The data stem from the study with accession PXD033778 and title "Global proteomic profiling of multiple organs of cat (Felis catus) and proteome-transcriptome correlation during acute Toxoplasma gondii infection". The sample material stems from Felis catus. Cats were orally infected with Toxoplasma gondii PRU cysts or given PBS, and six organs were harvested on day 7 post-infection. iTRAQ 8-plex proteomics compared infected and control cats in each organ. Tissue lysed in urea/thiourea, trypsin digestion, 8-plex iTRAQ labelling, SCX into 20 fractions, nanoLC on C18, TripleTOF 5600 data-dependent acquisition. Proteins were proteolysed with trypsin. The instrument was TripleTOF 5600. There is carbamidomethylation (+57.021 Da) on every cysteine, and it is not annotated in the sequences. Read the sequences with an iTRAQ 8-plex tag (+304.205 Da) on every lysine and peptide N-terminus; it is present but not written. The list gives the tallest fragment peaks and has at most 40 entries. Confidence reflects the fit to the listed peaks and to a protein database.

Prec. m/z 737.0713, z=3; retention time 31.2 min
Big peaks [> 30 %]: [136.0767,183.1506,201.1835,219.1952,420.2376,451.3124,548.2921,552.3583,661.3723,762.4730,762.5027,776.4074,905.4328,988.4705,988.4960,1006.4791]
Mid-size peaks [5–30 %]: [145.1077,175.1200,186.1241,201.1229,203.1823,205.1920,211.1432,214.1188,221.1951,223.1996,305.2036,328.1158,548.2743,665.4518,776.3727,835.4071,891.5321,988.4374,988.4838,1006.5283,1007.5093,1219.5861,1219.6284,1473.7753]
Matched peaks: y1 = 451.3124 | y2 = 552.3583 | y3 = 665.4518 | y4 = 762.5027 | y5 = 891.5321 | b1 = 420.2376 | b2 = 548.2921 | b3 = 661.3723 | b4 = 776.4074 | b5 = 905.4328 | b6 = 1006.4791 | b8 = 1219.6284 | b6-H2O = 988.4838 | VN-CO internal = 186.1241 | TV internal = 201.1229 | PL internal = 211.1432 | VN internal = 214.1188
Likeliest peptide: DQLDETVNVEPLTK
Confidence: 0.99
Calculated monoisotopic mass: 2208.2099 Da
Mass error: -8.1 ppm
Backbone bonds with an ion: 12 of 13
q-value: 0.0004
Organism: Felis catus
Measured neutral mass: 2208.192 Da
Order not fixed by the main ion series: V7-N8